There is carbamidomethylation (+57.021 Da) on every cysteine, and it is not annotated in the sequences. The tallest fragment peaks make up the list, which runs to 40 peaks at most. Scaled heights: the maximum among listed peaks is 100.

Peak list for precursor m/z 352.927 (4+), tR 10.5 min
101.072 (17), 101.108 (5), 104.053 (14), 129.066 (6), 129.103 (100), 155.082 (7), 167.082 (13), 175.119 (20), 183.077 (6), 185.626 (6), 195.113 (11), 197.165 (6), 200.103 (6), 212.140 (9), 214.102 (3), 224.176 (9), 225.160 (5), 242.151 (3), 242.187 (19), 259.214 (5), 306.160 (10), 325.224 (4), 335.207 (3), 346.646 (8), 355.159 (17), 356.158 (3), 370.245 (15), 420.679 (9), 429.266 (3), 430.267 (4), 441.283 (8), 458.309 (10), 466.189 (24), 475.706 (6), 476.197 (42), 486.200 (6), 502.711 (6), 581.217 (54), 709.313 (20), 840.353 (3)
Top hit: KLQAQMKDCMR (high)
Share of listed intensity explained: 63%; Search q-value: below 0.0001; Organism: Homo sapiens
Matched peaks:
581.217 → y4+
476.197 → y7-NH3++
466.189 → y3+
709.313 → y5+
175.119 → y1+
242.187 → b2+
355.159 → y5++
101.072 → immonium Q
370.245 → b3+
104.053 → immonium M
306.160 → y2+
212.140 → b4-H2O++
420.679 → y6++
224.176 → b2-H2O+
441.283 → b4+
346.646 → y5-NH3++
200.103 → internal QA
185.626 → b3++
475.706 → y7-H2O++
101.108 → a1+
225.160 → b2-NH3+
840.353 → y6+
242.151 → internal LQ

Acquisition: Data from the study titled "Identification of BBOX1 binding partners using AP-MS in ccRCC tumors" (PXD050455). Taxon: Homo sapiens. Conditions of this sample: material: cell-derived xenograft tumor; extract: HA-agarose immunoprecipitate, tryptic digest. Digestion was done with trypsin. Spectra from Q Exactive HF, fragmentation method HCD.